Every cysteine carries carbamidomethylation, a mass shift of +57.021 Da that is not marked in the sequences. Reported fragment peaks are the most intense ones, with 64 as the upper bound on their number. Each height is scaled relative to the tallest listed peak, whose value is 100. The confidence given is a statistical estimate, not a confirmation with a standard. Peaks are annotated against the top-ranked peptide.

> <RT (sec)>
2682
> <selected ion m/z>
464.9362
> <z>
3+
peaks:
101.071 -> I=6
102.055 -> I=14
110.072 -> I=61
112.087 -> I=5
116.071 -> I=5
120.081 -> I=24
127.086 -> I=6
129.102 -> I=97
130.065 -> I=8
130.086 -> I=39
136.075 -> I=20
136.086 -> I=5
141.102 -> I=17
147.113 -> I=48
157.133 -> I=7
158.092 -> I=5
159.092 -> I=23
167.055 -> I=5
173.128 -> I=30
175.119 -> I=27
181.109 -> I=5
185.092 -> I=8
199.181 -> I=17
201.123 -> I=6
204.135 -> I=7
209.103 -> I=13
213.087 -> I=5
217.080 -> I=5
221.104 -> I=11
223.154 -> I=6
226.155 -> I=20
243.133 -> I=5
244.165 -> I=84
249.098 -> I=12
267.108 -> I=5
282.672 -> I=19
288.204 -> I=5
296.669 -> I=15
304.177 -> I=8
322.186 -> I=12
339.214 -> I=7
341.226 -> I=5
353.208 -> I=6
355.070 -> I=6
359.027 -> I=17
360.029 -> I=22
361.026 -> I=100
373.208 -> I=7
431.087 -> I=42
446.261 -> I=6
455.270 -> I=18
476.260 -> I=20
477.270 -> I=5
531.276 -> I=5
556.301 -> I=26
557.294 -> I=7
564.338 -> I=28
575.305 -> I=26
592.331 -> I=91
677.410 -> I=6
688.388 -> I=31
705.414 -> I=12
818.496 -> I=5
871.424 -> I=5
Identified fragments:
147.113: y1 +K
244.165: y2 +P
446.261: y4 +TT
575.305: y5 +E
688.388: y6 +L
341.226: b3 +ALR
455.270: b4 +N
592.331: b5 +H
296.669: b5++
705.414: b6 +L
353.208: b6++
818.496: b7 +L
129.102: y1-H2O
130.086: y1-NH3
226.155: y2-H2O
557.294: y5-H2O
157.133: a2
564.338: a5
102.055: Imm-E
110.072: Imm-H
112.087: Imm-R-NH3
Candidate: ALRNHLLETTPK [0.99]
Molecular formula: C61H105N19O18; Monoisotopic mass: 1391.7885 Da; Share of listed intensity explained: 51%; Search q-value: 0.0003; Measured neutral mass: 1391.787 Da; Order taken from the database: A1-R3

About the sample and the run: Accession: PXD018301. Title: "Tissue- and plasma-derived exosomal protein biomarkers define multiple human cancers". Species listed for the study: Homo sapiens and Mus musculus. Recorded for this sample: strain: Pan02 (pancreatic cancer cell line); material: exosomes from cell culture supernatant; extract: sequential ultracentrifugation, tryptic digest. Proteolytic enzyme: trypsin. Fragmentation | HCD.